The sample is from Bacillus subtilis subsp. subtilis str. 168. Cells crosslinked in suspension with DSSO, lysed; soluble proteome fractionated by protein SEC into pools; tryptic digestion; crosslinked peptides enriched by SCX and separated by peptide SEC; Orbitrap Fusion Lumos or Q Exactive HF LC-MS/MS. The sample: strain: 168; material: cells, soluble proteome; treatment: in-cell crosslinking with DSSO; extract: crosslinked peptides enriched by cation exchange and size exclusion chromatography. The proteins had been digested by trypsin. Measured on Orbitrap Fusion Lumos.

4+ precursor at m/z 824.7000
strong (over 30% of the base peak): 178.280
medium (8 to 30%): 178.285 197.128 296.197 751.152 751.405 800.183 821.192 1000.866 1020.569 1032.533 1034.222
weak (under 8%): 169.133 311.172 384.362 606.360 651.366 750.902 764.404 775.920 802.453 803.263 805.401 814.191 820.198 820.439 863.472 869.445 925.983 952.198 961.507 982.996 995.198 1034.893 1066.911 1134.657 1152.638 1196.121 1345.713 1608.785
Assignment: VPVPNVSLVDLVVDLKTDVTAEEVNEAFKR, 90%
Calculated mass: 3294.7711 Da
Precursor error: -0.1 ppm
Cleavages seen: 11 of 29
From protein: Glyceraldehyde-3-phosphate dehydrogenase 2 (gapB, O34425)
Position in protein: 234-263
Species: Bacillus subtilis
Precursor neutral mass: 3294.771 Da
Order not fixed by the main ion series: V1-P2, P4-V6, S7-V9, L11-V12, D14-K16, T17-E22, N25-R30
Peak identities: 764.404 = y6+; 863.472 = y7+; 1608.785 = y14+; 982.996 = y17++; 1032.533 = y18++; 1196.121 = y21++; 1345.713 = y24++; 1000.866 = y27+++; 750.902 = y27++++; 197.128 = b2+; 296.197 = b3+; 606.360 = b6+; 1020.569 = b10+; 1152.638 = b22++; 169.133 = a2+; 820.198 = precursor-H2O++++; 820.439 = precursor-NH3++++; 311.172 = int(VPN); 751.152 = y27++++ 13C; 751.405 = y27++++ 13C2